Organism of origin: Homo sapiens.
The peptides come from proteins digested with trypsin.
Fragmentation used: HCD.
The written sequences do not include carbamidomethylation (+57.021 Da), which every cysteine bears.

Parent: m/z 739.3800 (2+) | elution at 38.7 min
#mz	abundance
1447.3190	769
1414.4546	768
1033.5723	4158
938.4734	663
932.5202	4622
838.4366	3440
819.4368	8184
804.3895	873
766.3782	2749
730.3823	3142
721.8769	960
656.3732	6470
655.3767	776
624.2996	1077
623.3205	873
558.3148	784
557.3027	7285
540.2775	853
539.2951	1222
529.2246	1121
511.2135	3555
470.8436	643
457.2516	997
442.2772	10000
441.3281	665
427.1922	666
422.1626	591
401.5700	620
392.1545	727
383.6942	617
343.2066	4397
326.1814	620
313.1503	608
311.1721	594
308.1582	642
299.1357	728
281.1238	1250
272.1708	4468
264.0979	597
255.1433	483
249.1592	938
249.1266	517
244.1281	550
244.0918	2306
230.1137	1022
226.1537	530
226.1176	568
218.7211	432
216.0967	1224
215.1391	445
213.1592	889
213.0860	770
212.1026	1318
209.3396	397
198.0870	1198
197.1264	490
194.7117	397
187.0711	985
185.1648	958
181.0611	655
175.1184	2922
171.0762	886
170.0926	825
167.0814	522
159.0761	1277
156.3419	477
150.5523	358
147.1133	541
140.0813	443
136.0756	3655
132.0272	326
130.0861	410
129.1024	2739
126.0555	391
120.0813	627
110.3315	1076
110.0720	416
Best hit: QSTQTLYVN[Deamidated]VAPR
Conf.: 90%
Alternative assignments: n/a
Modified residues: deamidation on N9 | Theoretical neutral mass: 1476.7573 Da | Intensity explained: 60% | Backbone bonds with an ion: 10 of 12 | From protein: Vascular cell adhesion protein 1 (VCAM1, P19320) | Residues: 500-512 | Observed mass: 1476.745 Da
Interpreted peaks: {"y4": 442.28, "y7": 819.44, "y5": 557.30, "y6": 656.37, "y8": 932.52, "y2": 272.17, "y3": 343.21, "y9": 1033.57, "imm(Y)": 136.08, "precursor-H2O++": 730.38, "y1": 175.12, "TQ-H2O internal": 212.10, "b2": 216.10, "b2-H2O": 198.09, "b5-NH3": 529.22, "TQ internal": 230.11, "y11-NH3++": 623.32, "b7-H2O": 804.39, "y5-NH3": 540.28, "b3-H2O": 299.14, "b4-H2O": 427.19, "y3-NH3": 326.18, "TL-H2O internal": 197.13, "y2-NH3": 255.14, "TL internal": 215.14}